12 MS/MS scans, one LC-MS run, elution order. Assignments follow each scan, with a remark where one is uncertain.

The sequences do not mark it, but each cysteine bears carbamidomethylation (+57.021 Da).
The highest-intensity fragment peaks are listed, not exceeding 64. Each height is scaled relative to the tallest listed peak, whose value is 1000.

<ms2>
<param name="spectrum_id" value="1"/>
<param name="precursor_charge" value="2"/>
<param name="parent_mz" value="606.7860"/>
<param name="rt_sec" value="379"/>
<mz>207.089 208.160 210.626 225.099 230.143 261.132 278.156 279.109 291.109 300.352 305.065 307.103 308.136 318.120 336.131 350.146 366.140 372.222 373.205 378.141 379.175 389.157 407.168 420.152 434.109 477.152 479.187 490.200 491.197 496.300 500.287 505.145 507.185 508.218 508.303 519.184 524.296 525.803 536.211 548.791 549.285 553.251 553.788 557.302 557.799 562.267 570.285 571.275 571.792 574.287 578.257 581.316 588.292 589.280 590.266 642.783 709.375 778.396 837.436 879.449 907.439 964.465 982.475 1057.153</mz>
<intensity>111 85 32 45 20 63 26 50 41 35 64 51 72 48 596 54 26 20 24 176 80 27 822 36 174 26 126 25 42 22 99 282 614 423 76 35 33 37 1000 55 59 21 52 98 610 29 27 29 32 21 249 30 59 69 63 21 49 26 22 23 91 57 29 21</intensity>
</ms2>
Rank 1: DR(+6.02)FVGQS(+79.97)EGK(+4.03) (95%)
Error: -0.5 ppm | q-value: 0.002 | Protein: SAFB-like transcription modulator (SLTM, Q9NWH9) | Protein's organism: Homo sapiens | Observed mass: 1211.557 Da | Residues the ladder does not order: D1-R2, F3-V4, S7-E8, G9-K10
Fragment annotation:
y(2) 208.160
b(2)-NH3 261.132
b(2) 278.156
a(4) 496.300
y(9)-H3PO4++ 500.287
b(4) 524.296
precursor-H3PO4++ 557.799
b(5) 581.316
b(6) 709.375
b(7)-H3PO4 778.396
y(8)-H3PO4 837.436
b(8)-H3PO4 907.439
b(9)-H3PO4 964.465

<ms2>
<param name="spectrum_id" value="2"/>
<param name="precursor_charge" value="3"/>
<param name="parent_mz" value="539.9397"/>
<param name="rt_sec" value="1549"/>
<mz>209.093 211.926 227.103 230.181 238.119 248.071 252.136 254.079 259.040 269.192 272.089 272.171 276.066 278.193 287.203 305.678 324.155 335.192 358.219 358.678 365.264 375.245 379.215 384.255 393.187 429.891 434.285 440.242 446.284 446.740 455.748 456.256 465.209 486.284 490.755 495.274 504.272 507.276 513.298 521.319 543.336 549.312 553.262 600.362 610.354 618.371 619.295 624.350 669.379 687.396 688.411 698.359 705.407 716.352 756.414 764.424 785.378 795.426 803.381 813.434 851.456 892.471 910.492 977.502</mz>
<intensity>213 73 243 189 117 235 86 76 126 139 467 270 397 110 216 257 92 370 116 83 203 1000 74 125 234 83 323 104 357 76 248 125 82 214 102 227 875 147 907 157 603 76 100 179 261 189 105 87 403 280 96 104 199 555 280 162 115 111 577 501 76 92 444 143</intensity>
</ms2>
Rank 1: GPK(+4.03)PEPPGSGS(+79.97)PAPPR(+6.02) (90%) or GPK(+4.03)PEPPGS(+79.97)GSPAPPR(+6.02) (5%)
The peaks do not settle the modification site.
Error: +1.0 ppm | Protein: G patch domain-containing protein 8 (GPATCH8, Q9UKJ3) | Protein's organism: Homo sapiens | Observed mass: 1616.797 Da | Residues the ladder does not order: G1-K3, P7-G8, G10-S11, P15-R16
Fragment annotation for the first candidate:
internal PE-H2O 209.093
internal PE 227.103
internal PK(+4.03) 230.181
internal PPG 252.136
b(3)-H2O 269.192
y(5)++ 272.171
y(2) 278.193
b(3) 287.203
b(6)++ 305.678
internal PEP 324.155
y(7)-H3PO4++ 335.192
y(3)-NH3 358.219
y(3) 375.245
b(4) 384.255
y(4) 446.284
y(10)-H3PO4++ 455.748
y(11)-H3PO4++ 504.272
precursor-H3PO4+++ 507.276
b(5) 513.298
y(5) 543.336
y(11)++ 553.262
b(6) 610.354
y(7)-H3PO4 669.379
y(8)-H3PO4 756.414
b(8) 764.424
y(9)-H3PO4 813.434
b(9) 851.456
y(10)-H3PO4 910.492
b(11)-H3PO4 977.502

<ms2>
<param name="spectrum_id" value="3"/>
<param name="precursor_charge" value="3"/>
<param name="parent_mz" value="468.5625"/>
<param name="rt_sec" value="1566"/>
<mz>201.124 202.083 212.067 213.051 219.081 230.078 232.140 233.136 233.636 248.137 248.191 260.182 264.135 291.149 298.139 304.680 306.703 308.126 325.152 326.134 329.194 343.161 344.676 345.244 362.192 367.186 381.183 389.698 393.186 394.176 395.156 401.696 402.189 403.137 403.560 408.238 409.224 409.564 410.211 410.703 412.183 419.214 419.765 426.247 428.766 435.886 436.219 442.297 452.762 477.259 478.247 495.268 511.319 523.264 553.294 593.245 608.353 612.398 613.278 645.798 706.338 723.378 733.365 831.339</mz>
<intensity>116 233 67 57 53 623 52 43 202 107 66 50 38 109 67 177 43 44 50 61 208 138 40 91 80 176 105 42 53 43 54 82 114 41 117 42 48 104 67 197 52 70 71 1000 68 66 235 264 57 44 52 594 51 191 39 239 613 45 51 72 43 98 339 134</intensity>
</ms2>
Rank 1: LSMEDSK(+4.03)S(+79.97)PPPK(+4.03) (45%) or LSMEDS(+79.97)K(+4.03)SPPPK(+4.03) (5%)
The peaks do not settle the modification site.
Observed mass: 1402.666 Da
Fragment annotation for the first candidate:
b(2) 201.124
y(2) 248.191
y(3) 345.244
y(4) 442.297
y(5)-H3PO4 511.319
y(10)-H3PO4++ 553.294
y(11)++ 645.798

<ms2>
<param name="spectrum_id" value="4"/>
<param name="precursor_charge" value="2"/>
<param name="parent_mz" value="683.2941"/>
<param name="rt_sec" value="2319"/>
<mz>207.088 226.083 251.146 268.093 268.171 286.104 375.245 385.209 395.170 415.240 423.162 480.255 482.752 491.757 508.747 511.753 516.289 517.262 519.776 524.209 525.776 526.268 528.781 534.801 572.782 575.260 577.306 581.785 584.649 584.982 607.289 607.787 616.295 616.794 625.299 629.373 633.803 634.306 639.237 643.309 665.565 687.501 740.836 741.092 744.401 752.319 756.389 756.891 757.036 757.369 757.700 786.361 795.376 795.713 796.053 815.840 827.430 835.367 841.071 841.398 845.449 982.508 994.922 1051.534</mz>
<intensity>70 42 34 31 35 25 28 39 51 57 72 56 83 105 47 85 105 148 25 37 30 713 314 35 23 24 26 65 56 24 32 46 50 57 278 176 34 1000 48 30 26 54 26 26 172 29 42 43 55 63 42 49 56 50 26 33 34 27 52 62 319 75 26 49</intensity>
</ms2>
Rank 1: SES(+79.97)HTDLTFSR(+6.02) (99%)
Error: +2.3 ppm | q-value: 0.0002 | Protein: NF-kappa-B-repressing factor (NKRF, O15226) | Protein's organism: Homo sapiens | Observed mass: 1364.574 Da | Residues the ladder does not order: S1-E2, S10-R11
Fragment annotation:
y(2)-NH3 251.146
y(2) 268.171
b(3)-H3PO4 286.104
y(3) 415.240
b(4)-H3PO4 423.162
y(8)-H2O++ 482.752
y(8)++ 491.757
y(4) 516.289
b(5)-H3PO4 524.209
y(9)-H3PO4++ 526.268
y(9)++ 575.260
y(5) 629.373
precursor-H3PO4++ 634.306
b(6)-H3PO4 639.237
y(6) 744.401
b(7)-H3PO4 752.319
y(7)-H2O 827.430
y(7) 845.449
y(8) 982.508
y(9)-H3PO4 1051.534

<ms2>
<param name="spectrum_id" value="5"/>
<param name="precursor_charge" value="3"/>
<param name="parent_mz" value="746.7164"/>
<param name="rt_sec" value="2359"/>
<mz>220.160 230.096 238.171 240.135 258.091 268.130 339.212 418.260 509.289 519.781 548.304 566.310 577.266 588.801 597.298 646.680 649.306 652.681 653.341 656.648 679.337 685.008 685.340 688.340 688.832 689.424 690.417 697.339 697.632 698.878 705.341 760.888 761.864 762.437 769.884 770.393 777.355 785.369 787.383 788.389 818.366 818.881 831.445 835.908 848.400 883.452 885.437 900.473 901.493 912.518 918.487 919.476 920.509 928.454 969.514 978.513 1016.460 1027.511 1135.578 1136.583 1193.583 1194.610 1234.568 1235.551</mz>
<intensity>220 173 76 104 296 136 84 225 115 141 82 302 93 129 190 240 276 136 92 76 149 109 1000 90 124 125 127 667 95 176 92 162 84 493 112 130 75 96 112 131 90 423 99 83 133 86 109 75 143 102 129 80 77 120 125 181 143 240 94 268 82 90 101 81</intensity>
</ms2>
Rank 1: ALPTSK(+4.03)PEGSLHSS(+79.97)PVGPSSSK(+4.03) (75%) or ALPTSK(+4.03)PEGSLHS(+79.97)SPVGPSSSK(+4.03) (20%)
The peaks do not settle the modification site.
Protein: Zinc finger CCCH domain-containing protein 4 (ZC3H4, Q9UPT8) | Protein's organism: Homo sapiens | Observed mass: 2237.127 Da
Fragment annotation for the first candidate:
y(2)-H2O 220.160
y(2) 238.171
internal PTSK(+4.03) 418.260
y(5) 509.289
y(6)-H2O 548.304
y(6) 566.310
y(11)++ 577.266
y(20)+++ 685.340
y(8) 762.437
y(16)-H3PO4++ 769.884
b(15)++ 787.383
y(16)++ 818.881
y(9)-H3PO4 831.445
y(10)-H3PO4 918.487
y(18)++ 928.454
y(20)-H3PO4++ 978.513
y(10) 1016.460
y(20)++ 1027.511

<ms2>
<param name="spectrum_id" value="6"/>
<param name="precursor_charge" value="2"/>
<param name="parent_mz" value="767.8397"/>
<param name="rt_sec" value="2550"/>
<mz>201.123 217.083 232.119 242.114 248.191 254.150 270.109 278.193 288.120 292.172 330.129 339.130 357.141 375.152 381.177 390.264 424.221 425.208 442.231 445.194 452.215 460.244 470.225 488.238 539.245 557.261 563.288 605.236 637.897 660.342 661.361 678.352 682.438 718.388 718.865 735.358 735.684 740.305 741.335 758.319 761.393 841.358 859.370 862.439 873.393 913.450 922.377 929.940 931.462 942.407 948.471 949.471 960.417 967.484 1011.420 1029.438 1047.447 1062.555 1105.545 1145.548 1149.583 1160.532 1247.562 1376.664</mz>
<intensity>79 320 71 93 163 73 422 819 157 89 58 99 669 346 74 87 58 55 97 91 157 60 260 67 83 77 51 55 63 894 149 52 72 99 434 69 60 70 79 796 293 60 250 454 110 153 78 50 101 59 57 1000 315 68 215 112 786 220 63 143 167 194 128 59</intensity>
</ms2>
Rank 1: DTASLSTTPSES(+79.97)PR(+6.02) (98%)
Error: -0.4 ppm | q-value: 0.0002 | Protein: Gephyrin (GPHN, Q9NQX3) | Protein's organism: Homo sapiens | Observed mass: 1533.665 Da | Residues the ladder does not order: D1-T2, P9-E11, P13-R14
Fragment annotation:
internal SL 201.123
b(2) 217.083
b(3)-H2O 270.109
y(2) 278.193
b(3) 288.120
b(4)-H2O 357.141
b(4) 375.152
y(3) 445.194
a(5) 460.244
b(5)-H2O 470.225
b(5) 488.238
b(6)-H2O 557.261
y(5)-H3PO4 563.288
y(6)-H3PO4 660.342
y(6)-H2O 740.305
y(6) 758.319
y(7)-H3PO4 761.393
y(7)-H2O 841.358
y(7) 859.370
y(8)-H3PO4 862.439
y(8)-H2O 942.407
y(9)-H3PO4 949.471
y(8) 960.417
y(9)-H2O 1029.438
y(9) 1047.447
y(10)-H3PO4 1062.555
y(11)-H3PO4 1149.583
y(10) 1160.532
y(11) 1247.562

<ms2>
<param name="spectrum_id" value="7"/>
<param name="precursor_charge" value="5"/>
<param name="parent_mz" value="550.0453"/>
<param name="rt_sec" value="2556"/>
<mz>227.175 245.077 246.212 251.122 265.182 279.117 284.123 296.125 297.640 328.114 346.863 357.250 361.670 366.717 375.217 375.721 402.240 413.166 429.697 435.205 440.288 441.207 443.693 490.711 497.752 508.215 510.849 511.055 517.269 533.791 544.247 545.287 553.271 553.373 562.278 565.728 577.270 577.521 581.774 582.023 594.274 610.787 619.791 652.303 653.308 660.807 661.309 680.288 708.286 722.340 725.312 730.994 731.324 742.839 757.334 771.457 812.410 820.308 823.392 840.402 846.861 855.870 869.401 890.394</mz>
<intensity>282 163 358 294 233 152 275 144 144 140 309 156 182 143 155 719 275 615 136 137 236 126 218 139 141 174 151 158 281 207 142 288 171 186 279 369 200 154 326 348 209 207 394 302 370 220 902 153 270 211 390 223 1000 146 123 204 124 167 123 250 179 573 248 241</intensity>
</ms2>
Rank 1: LLK(+4.03)PGEEPS(+79.97)EYTDEEDT(+79.97)K(+4.03)DHNK(+4.03) (55%) or LLK(+4.03)PGEEPS(+79.97)EYT(+79.97)DEEDTK(+4.03)DHNK(+4.03) (30%)
The peaks do not settle the modification site.
Protein: Membrane-associated progesterone receptor component 2 (PGRMC2, O15173) | Protein's organism: Homo sapiens | Observed mass: 2745.190 Da
Fragment annotation for the first candidate:
b(2) 227.175
y(2) 265.182
y(6)-H3PO4++ 366.717
y(3) 402.240
y(4) 517.269
b(10)-H3PO4++ 533.791
y(9)-H3PO4++ 553.271
y(10)-H3PO4++ 610.787
y(11)-H3PO4++ 661.309
y(12)-H3PO4++ 742.839
b(7) 771.457

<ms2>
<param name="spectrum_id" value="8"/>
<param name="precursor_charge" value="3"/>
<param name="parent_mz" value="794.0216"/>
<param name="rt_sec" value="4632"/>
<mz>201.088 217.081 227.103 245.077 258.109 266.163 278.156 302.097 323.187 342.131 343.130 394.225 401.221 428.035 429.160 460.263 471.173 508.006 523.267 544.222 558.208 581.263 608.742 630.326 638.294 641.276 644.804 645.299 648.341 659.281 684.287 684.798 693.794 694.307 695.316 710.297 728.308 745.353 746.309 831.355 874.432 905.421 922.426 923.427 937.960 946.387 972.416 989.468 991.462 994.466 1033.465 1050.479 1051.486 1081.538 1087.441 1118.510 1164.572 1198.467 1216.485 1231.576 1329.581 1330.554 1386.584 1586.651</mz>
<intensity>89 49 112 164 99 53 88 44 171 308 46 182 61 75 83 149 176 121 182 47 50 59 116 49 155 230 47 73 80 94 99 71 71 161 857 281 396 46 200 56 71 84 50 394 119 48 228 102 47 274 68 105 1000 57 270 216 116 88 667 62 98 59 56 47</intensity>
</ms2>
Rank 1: R(+6.02)DS(+79.97)LTSPEDELGAEVGDEAGDK(+4.03) (99%)
Error: +2.9 ppm | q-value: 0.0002 | Protein: Protein FAM171A2 (FAM171A2, A8MVW0) | Protein's organism: Homo sapiens | Observed mass: 2379.043 Da | Residues the ladder does not order: R1-D2, S3-T5, S6-E8, E14-V15, D21-K22
Fragment annotation:
internal AE 201.088
internal ED-CO 217.081
internal PE 227.103
internal ED 245.077
internal GAE 258.109
y(2) 266.163
b(2) 278.156
internal GDE 302.097
y(3) 323.187
internal PED 342.131
y(4) 394.225
internal SPED 429.160
b(4)-H3PO4 460.263
internal PEDE 471.173
y(5) 523.267
b(9)++ 544.222
b(10)++ 608.742
y(6) 638.294
b(5)-H2O 641.276
b(12)-H3PO4++ 644.804
b(6)-H3PO4 648.341
b(5) 659.281
b(12)-H2O++ 684.798
b(12)++ 693.794
y(7) 695.316
b(6)-H2O 728.308
b(8)-H3PO4 874.432
y(9)-H2O 905.421
y(9) 923.427
b(8) 972.416
b(9)-H3PO4 989.468
y(10) 994.466
y(11) 1051.486
b(9) 1087.441
b(10)-H3PO4 1118.510
y(12) 1164.572
b(10)-H2O 1198.467
b(10) 1216.485
b(11) 1329.581
b(12) 1386.584

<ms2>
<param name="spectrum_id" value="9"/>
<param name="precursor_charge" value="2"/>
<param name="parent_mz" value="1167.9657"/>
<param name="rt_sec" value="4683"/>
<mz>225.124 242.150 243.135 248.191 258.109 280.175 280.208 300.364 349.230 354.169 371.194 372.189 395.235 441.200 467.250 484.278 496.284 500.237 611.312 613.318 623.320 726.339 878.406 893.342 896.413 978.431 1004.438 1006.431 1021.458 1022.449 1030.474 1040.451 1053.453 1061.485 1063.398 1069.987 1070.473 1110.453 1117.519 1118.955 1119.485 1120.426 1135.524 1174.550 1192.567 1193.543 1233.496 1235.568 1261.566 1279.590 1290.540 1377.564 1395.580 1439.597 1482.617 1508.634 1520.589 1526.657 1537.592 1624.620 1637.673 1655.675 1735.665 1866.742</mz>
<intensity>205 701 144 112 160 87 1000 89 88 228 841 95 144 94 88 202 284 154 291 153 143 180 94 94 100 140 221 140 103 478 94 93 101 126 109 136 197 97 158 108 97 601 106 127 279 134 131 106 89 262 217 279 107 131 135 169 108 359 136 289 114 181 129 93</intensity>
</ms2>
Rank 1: LQELESCSGLGS(+79.97)TS(+79.97)DDTDVR(+6.02) (90%) or LQELESCSGLGS(+79.97)T(+79.97)SDDTDVR(+6.02) (5%)
The peaks do not settle the modification site.
Error: +4.3 ppm | Protein: GTPase-activating protein and VPS9 domain-containing protein 1 (GAPVD1, Q14C86) | Protein's organism: Homo sapiens | Observed mass: 2333.917 Da | Residues the ladder does not order: L1-Q2, S6-G9, S12-T13, V19-R20
Fragment annotation for the first candidate:
b(2)-NH3 225.124
b(2) 242.150
internal EL 243.135
internal QE 258.109
y(2) 280.208
b(3)-NH3 354.169
b(3) 371.194
y(3) 395.235
b(4)-NH3 467.250
b(4) 484.278
y(4) 496.284
internal QELE 500.237
y(5) 611.312
b(5) 613.318
y(6) 726.339
y(7) 893.342
y(8)-H3PO4 896.413
b(9) 1004.438
y(9)-H3PO4 1063.398
b(10) 1117.519
y(10)-H3PO4 1120.426
b(11) 1174.550
y(12)-H3PO4 1290.540
y(13)-H3PO4 1377.564
y(14)-H3PO4 1537.592
y(15)-H3PO4 1624.620
y(17)-H3PO4 1866.742

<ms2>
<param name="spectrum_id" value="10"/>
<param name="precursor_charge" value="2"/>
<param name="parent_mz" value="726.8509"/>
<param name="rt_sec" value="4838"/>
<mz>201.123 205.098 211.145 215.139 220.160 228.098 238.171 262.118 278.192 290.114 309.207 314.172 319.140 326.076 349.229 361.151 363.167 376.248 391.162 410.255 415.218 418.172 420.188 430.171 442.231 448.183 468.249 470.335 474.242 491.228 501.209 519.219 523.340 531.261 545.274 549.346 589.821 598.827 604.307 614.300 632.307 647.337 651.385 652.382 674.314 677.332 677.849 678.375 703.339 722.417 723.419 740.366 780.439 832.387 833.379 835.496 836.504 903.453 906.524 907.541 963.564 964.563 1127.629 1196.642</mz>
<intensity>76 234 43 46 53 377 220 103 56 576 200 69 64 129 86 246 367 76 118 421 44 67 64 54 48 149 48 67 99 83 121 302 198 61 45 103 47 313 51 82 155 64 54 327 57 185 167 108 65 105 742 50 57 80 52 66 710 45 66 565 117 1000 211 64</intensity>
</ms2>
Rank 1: TGS(+79.97)YGALAEITASK(+4.03) (95%)
Error: +1.8 ppm | Protein: Protein phosphatase 1 regulatory subunit 12A (PPP1R12A, O14974) | Protein's organism: Homo sapiens | Observed mass: 1451.687 Da | Residues the ladder does not order: T1-S3, S13-K14
Fragment annotation:
internal IT 215.139
y(2)-H2O 220.160
b(3)-H3PO4 228.098
y(2) 238.171
y(3) 309.207
internal LAE 314.172
b(3) 326.076
b(4)-H3PO4 391.162
y(4) 410.255
internal AEIT 415.218
b(5)-H3PO4 448.183
b(6)-H3PO4 519.219
y(5) 523.340
y(12)-H3PO4++ 598.827
b(7)-H3PO4 632.307
y(6) 652.382
b(8)-H3PO4 703.339
y(7) 723.419
b(9)-H3PO4 832.387
y(8) 836.504
y(9) 907.541
y(10) 964.563
y(11) 1127.629
y(12)-H3PO4 1196.642

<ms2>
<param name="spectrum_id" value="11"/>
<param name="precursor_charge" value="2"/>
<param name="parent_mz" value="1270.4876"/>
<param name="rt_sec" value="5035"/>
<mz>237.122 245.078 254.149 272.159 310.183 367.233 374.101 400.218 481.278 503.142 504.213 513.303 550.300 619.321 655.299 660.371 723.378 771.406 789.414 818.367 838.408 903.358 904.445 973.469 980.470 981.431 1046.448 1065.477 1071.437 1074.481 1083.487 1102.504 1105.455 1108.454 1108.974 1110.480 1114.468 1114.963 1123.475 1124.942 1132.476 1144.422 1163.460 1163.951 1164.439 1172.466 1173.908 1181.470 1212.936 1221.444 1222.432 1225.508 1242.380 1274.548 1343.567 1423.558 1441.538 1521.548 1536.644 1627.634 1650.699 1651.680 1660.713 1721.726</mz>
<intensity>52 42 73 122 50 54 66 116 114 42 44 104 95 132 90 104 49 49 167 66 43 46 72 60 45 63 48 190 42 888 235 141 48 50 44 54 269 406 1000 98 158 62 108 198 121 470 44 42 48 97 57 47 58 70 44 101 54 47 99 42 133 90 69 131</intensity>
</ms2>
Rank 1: EM(+15.99)DESLANLS(+79.97)EDEYYSEEER(+6.02) (90%)
Error: +1.6 ppm | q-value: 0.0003 | Protein: Lysine-specific histone demethylase 1A (KDM1A, O60341) | Protein's organism: Homo sapiens | Observed mass: 2538.961 Da | Residues the ladder does not order: E1-L9, S10-E11, S16-E18, E19-R20
Fragment annotation:
y(2) 310.183
b(3)-H2O 374.101
b(4)-H2O 503.142
y(5) 655.299
y(6) 818.367
y(7) 981.431
y(8) 1110.480
y(9) 1225.508
y(11)-H3PO4 1423.558
y(11) 1521.548
y(12)-H3PO4 1536.644
y(13)-H3PO4 1650.699
y(14)-H3PO4 1721.726

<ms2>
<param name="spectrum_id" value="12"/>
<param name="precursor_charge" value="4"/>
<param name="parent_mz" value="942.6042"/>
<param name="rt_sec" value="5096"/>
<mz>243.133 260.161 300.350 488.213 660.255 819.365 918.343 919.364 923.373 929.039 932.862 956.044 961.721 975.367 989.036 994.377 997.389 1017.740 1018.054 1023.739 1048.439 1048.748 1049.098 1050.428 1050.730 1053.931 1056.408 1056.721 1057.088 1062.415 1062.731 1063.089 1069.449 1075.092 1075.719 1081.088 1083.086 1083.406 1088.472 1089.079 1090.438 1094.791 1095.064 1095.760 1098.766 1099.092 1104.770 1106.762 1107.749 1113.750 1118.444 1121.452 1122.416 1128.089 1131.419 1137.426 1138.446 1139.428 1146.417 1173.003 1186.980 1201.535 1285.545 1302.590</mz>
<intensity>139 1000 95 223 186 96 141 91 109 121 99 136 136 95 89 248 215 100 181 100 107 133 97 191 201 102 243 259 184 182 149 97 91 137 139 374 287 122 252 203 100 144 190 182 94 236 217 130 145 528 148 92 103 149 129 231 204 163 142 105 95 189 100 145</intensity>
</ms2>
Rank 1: TRDDGDEEGLLTHS(+79.97)EEELEHS(+79.97)QDT(+79.97)DADDGALQ (80%) or TRDDGDEEGLLT(+79.97)HSEEELEHS(+79.97)QDT(+79.97)DADDGALQ (5%)
The peaks do not settle the modification site.
Protein: RNA-binding protein Raly (RALY, Q9UKM9) | Protein's organism: Homo sapiens | Observed mass: 3766.388 Da
Fragment annotation for the first candidate:
y(2)-NH3 243.133
y(2) 260.161
b(4) 488.213
b(6) 660.255
b(15)-H3PO4++ 819.365
b(8) 918.343
b(16)++ 932.862
b(9) 975.367
b(17)++ 997.389
b(26)+++ 1050.730
b(18)++ 1053.931
b(19)-H3PO4++ 1069.449
b(19)++ 1118.444
b(29)+++ 1146.417
b(20)++ 1186.980
b(11) 1201.535
b(12)-NH3 1285.545
b(12) 1302.590

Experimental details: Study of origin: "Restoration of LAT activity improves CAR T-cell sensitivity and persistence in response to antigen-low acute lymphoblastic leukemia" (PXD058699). The biological material was derived from Homo sapiens. Sample conditions: strain: Jurkat (CD22BBz CAR clone) co-incubated with NALM6; material: cells; time: 15 min co-incubation; extract: phosphopeptides (TiO2 and Fe-NTA enrichment); fraction: high pH fraction 6. The sample was digested using trypsin. Note that the data were acquired on Q Exactive HF-X with HCD fragmentation.